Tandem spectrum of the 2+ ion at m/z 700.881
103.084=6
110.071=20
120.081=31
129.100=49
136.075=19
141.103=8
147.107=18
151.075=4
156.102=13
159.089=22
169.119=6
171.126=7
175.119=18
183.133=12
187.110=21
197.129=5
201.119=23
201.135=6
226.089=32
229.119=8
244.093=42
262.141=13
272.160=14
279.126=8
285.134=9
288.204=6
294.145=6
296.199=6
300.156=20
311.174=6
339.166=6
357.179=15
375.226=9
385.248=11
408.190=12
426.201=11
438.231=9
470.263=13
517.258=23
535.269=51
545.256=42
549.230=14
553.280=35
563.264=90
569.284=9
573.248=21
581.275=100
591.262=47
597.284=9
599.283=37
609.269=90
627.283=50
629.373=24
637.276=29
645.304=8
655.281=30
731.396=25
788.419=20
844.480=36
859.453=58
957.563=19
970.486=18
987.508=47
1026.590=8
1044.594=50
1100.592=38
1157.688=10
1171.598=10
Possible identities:
1. ENISLLNEIIDK	fairly high
Modified residues: none; Formula: C61H105N15O22; Theoretical neutral mass: 1399.7559 Da; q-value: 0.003; Residues whose order the peaks leave open: E1-N2, N7-I9, D11-K12
Fragment matches:
- y2, 262.141
- y3, 375.226
- y6, 731.396
- y7, 844.480
- y8, 957.563
- y9, 1044.594
- y10, 1157.688
- b2, 244.093
- b3, 357.179
- y9-H2O, 1026.590
- b3-H2O, 339.166
- b4-H2O, 426.201

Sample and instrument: The protein sample was treated with trypsin for digestion.